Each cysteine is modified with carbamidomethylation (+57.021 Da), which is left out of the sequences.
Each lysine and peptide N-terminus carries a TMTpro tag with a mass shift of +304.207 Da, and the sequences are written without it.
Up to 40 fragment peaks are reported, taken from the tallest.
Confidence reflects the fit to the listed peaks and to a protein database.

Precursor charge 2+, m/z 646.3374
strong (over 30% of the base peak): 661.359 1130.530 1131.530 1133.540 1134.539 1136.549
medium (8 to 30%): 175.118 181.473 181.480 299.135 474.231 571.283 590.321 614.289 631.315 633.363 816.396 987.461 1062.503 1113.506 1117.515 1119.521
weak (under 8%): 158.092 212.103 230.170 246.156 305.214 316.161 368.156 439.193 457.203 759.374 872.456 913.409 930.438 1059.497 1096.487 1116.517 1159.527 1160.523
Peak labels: y1 (175.12); y2 (246.16); y7 (631.32); y7++ (316.16); y9 (759.37); y10 (816.40); y11 (930.44); b4 (590.32); b5 (661.36); b8 (872.46); y1-NH3 (158.09); y7-NH3 (614.29); y11-NH3 (913.41); a5 (633.36); int(PGG) (212.10); int(PGGS) (299.14); int(PGGSSA) (457.20); whole tag (305.21)
Sequence: GNGGAPGGSSAR (99%)
Modifications: only the fixed ones; Elemental formula: C45[13C]7H87N17[15N]2O19; Monoisotopic mass: 1290.6601 Da; Mass error: +0.1 ppm; Explained intensity: 30%; Cleavages seen: 8 of 11; From protein: Zinc finger CCCH domain-containing protein 6 (Zc3h6, Q8BYK8); Residues: 785-796

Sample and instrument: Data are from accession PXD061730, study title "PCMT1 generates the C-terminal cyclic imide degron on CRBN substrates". The study covers Homo sapiens and Mus musculus. Proteolytic enzyme: trypsin. Fragmentation: HCD; instrument: Orbitrap Eclipse.